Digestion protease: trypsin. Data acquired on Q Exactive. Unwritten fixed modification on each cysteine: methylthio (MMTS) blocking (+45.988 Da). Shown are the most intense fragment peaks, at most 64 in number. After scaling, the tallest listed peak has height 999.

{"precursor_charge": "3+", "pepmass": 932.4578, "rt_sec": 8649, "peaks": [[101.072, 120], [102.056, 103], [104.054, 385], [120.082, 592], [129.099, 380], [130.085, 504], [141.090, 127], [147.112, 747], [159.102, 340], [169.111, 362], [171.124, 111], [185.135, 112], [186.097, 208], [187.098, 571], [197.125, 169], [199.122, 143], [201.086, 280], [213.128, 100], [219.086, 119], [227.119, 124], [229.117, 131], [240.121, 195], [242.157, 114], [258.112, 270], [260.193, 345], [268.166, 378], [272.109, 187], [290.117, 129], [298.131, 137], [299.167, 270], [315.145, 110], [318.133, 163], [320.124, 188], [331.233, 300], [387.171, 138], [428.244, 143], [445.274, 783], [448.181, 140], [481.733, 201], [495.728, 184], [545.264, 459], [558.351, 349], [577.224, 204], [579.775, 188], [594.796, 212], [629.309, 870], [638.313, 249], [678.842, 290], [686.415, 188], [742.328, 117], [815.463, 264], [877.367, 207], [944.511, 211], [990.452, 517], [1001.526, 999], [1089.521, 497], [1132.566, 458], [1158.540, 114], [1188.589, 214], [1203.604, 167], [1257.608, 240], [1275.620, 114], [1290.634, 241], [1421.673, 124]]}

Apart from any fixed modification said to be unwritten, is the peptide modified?
No, none to report.

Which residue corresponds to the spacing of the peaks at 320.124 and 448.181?
The distance between the peaks is 128.057, which fits the residue mass of glutamine (Q), 128.059.

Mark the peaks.
y1 +K 147.112; y2 +I 260.193; y3 +A 331.233; y4 +N 445.274; y6 +QI 686.415; y7 +E 815.463; y8 +E 944.511; y9 +G 1001.526; y10 +M 1132.566; y11 +A 1203.604; y12 +S 1290.634; y13 +M 1421.673; b3 +DGF 320.124; b4 +Q 448.181; b5 +E 577.224; b8 +GKD 877.367; b9 +L 990.452; b9(2+) 495.728; b10 +V 1089.521; b10(2+) 545.264; b11 +V 1188.589; b11(2+) 594.796; b12 +S 1275.620; b12(2+) 638.313; y1-NH3 130.085; y4-NH3 428.244; b12-H2O 1257.608; b12-H2O(2+) 629.309; b13-H2O(2+) 678.842; DL internal 229.117; MSA internal 290.117; Imm-Q 101.072; Imm-E 102.056; Imm-M 104.054; Imm-F 120.082

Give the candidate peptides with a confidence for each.
DGFQEGKDLVVSVMSAMGEEQINAIK, very strong, 99%

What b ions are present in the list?
b3, b4, b5, b8, b9, b10, b11 and b12.

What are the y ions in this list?
y1, y2, y3, y4, y6, y7, y8, y9, y10, y11, y12 and y13.

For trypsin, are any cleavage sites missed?
The missed-cleavage count is 1, with no cut after K7.